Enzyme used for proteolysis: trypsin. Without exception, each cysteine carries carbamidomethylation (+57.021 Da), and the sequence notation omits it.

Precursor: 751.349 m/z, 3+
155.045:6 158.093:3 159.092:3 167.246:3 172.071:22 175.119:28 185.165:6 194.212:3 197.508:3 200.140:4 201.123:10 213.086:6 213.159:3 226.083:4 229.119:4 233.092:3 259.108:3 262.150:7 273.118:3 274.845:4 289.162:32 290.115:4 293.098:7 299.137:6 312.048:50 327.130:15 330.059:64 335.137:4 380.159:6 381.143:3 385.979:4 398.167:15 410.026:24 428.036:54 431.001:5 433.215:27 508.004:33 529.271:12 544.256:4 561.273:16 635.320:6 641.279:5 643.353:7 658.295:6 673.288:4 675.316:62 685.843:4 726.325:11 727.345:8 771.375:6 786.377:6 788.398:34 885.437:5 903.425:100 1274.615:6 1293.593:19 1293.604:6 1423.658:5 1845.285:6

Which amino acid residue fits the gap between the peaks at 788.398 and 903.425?
Observed 115.027, residue mass 115.027, matched to aspartate (D).

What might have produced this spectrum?
GNYPDNAVFTGNVDINQGNSR
Posterior probability: 99%
Other possibilities: none found

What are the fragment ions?
155.045  b2-NH3
158.093  y1-NH3
172.071  b2
175.119  y1
201.123  internal-DI-CO
213.086  internal-PD
229.119  internal-DI
262.150  y2
273.118  internal-TGN
327.130  internal-PDN
335.137  b3
398.167  internal-PDNA
433.215  y4
561.273  y5
658.295  y6-NH3
675.316  y6
771.375  y7-NH3
788.398  y7
903.425  y8
1274.615  y12

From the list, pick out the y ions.
y1, y2, y4, y5, y6, y7, y8 and y12.